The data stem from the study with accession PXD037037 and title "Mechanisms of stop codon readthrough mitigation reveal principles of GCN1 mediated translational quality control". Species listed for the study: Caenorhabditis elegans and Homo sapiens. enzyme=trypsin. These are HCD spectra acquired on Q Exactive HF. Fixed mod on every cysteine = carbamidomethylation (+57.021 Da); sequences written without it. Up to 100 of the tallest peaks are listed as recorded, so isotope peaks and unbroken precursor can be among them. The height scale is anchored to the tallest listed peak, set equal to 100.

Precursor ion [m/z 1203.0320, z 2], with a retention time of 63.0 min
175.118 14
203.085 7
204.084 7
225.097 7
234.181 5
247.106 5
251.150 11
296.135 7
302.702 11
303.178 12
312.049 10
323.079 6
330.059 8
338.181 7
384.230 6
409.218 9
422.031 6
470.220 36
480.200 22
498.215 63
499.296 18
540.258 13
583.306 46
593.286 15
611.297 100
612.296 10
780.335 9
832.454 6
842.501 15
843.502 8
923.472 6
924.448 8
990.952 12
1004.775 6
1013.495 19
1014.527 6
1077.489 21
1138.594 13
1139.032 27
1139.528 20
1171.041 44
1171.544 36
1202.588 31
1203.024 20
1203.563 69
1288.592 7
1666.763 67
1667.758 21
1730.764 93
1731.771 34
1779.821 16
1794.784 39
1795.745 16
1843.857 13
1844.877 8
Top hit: MAASHLPESEQM[Oxidation]PSLNSM[Oxidation]EQR
ID confidence: 0.90
Chemical formula: C96H157N29O37S3
Theoretical neutral mass: 2404.0457 Da
Mass error: +1.5 ppm
Matched intensity: 51%
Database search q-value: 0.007
Protein match: Vitellogenin-2 (vit-2, P05690)
Observed mass: 2404.049 Da
Order not shown by the fragments: M1-A2, A3-H5, P7-M12, P13-L15, N16-E19
Labelled peaks: y1 = 175.118, y2 = 303.178, y6 = 780.335, y9 = 1077.489, y15 = 1794.784, b2 = 203.085, b5 = 498.215, b6 = 611.297, y11-CH4SO = 1288.592, y15-CH4SO = 1730.764, y16-CH4SO = 1843.857, b5-H2O = 480.200, b6-H2O = 593.286, a5 = 470.220, a6 = 583.306, precursor++ = 1203.024, int ASH = 296.135, int SHL = 338.181, int ASHL = 409.218, b6 isotope = 612.296, y15-CH4SO isotope = 1731.771